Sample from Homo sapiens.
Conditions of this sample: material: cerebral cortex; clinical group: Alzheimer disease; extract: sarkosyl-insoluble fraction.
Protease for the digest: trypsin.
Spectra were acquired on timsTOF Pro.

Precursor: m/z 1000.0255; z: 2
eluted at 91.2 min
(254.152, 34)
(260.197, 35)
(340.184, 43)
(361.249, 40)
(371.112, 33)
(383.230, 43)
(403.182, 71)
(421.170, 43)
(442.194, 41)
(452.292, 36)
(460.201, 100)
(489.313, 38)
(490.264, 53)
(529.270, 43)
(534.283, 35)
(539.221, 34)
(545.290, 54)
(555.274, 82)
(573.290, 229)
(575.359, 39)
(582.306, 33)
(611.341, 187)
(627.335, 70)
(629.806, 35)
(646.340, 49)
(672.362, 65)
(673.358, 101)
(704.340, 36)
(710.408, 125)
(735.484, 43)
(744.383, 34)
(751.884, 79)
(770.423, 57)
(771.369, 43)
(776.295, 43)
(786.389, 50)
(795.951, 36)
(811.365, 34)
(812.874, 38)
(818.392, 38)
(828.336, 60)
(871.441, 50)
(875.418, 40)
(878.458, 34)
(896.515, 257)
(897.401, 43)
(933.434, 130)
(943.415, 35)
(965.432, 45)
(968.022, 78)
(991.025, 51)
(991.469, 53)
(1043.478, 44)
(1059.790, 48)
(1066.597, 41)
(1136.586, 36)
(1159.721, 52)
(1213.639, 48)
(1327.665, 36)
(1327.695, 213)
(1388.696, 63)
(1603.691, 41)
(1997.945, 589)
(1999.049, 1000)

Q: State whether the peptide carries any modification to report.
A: Yes, this peptide has oxidation on M9.

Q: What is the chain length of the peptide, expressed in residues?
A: Number of residues: 19.

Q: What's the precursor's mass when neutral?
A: 1998.036 Da; that is (m/z − 1.00728) times 2.

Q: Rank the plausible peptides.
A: VASSDLVNM[Oxidation]GISVVSYTLK
Estimated probability: 0.99

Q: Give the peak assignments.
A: y2 = 260.20; y3 = 361.25; internal-SSDL = 403.18; b5-H2O = 442.19; b5 = 460.20; a6 = 545.29; b6-H2O = 555.27; b6 = 573.29; y5 = 611.34; b7 = 672.36; y6 = 710.41; y14++ = 770.42; b8 = 786.39; y16++ = 871.44; y8 = 896.52; b9 = 933.43; prec-CH4SO++ = 968.02; prec-H2O++ = 991.03; y10 = 1066.60; y11 = 1213.64; y12 = 1327.70; b14 = 1388.70; prec = 1999.05

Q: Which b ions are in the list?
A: b5, b6, b7, b8, b9 and b14.